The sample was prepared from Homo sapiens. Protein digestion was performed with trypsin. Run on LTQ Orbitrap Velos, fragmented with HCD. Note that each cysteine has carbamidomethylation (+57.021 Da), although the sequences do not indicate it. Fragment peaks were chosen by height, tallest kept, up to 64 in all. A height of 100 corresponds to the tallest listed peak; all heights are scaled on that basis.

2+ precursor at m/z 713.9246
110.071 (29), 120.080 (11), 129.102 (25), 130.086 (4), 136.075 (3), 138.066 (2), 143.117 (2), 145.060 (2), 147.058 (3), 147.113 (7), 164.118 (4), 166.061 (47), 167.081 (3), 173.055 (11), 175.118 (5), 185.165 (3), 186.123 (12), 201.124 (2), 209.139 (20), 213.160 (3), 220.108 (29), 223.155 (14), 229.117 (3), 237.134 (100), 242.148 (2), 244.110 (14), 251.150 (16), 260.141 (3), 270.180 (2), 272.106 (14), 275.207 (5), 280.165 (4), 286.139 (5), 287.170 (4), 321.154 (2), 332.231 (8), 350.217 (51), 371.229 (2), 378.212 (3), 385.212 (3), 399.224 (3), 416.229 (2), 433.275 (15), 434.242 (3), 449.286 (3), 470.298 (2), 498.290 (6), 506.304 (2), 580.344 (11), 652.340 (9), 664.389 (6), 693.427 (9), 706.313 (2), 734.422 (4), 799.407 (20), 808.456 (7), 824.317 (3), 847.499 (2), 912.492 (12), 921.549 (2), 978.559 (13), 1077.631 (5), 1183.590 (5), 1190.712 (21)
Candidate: VHLVGIDIFTGKK (0.99)
Molecular formula: C67H111N17O17; Calculated mass: 1425.8344 Da; Error: +0.2 ppm; Bonds covered: 12 of 12; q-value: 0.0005; Precursor neutral mass: 1425.835 Da
Labelled peaks:
- b2, 237.134
- b3, 350.217
- imm(H), 110.071
- y1-H2O, 129.102
- y11, 1190.712
- a2, 209.139
- internal-HL, 251.150
- y4, 433.275
- internal-HL-CO, 223.155
- y9, 978.559
- internal-GK, 186.123
- y5, 580.344
- imm(F), 120.080
- y6, 693.427
- y3, 332.231
- y7, 808.456
- y1, 147.113
- y12(2+), 664.389
- internal-GID, 286.139
- y2, 275.207
- y10, 1077.631
- y1-NH3, 130.086
- internal-TGK, 287.170
- b7, 734.422
- b4, 449.286
- internal-ID, 229.117
- internal-LV, 213.160
- internal-LV-CO, 185.165
- internal-GIDI, 399.224
- internal-FTGK, 434.242
- b5, 506.304
- internal-ID-CO, 201.124
- b8, 847.499
- internal-LVG, 270.180